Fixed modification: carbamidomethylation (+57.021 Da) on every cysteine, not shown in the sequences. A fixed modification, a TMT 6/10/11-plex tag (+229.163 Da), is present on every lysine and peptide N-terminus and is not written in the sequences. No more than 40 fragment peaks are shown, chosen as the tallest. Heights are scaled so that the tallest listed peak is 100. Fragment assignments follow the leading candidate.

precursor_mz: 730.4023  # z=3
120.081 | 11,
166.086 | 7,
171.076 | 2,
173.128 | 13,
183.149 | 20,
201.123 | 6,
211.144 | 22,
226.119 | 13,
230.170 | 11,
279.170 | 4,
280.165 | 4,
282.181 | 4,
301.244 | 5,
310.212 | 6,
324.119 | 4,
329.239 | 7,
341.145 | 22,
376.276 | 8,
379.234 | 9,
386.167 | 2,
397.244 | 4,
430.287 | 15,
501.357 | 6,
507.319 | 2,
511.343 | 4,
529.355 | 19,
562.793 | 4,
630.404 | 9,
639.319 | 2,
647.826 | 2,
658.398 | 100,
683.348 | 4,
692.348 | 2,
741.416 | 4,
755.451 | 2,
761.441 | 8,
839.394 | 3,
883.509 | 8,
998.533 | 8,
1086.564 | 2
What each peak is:
166.086	y1
279.170	y2
329.239	b1
430.287	b2
529.355	b3
658.398	b4
755.451	b5
883.509	b6
998.533	b7
511.343	b3-H2O
301.244	a1
501.357	a3
630.404	a4
173.128	int(TV-CO)
183.149	int(LP-CO)
201.123	int(TV)
211.144	int(LP)
226.119	int(PQ)
282.181	int(ALP)
310.212	int(PLV)
341.145	int(PQD)
397.244	int(PLVS)
120.081	Imm-F
230.170	cleaved tag
Leading candidate: VTVEPQDSGTSALPLVSLF, probability 99%
Chemical formula: C96[13C]4H162N21[15N]O32
Monoisotopic mass: 2188.1830 Da
Precursor error: +0.9 ppm
Intensity explained: 84%
Cleavages seen: 9 of 18
Termini: one end was not made by the enzyme

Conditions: Organism: Homo sapiens. Sample details: material: lung tissue; clinical group: never-smoker lung adenocarcinoma without EGFR or ALK alteration; extract: tryptic peptides, high-pH reversed-phase fraction, global proteome; fraction: 3. Peptides were generated by digestion with trypsin. For these measurements the instrument was Q Exactive and fragmentation was done by HCD.